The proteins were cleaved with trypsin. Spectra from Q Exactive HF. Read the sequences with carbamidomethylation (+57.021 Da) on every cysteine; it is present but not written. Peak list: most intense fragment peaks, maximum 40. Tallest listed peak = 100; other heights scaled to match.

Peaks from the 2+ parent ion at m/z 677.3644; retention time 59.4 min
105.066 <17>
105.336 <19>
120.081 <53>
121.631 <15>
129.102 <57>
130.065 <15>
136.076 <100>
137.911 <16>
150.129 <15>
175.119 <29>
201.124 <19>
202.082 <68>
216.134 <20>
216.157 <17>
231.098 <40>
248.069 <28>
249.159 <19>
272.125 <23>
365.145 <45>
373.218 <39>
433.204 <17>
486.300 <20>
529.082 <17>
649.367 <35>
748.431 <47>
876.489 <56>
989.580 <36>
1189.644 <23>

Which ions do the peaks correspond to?
136.08 is immonium Y, 175.12 is y1, 202.08 is b2, 365.15 is b3, 373.22 is y3, 486.30 is y4, 649.37 is y5, 748.43 is y6, 876.49 is y7, 989.58 is y8

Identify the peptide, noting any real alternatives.
1. SNYLQVYIPTR (0.99)

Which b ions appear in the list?
b2 and b3.

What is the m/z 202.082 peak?
m/z 202.082 = b2; the first 2 residues (SN), charge 1+.

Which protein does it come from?
1,4-alpha-glucan-branching enzyme (ASPBRDRAFT_165825, A0A1L9UZT2), residues 671 to 681.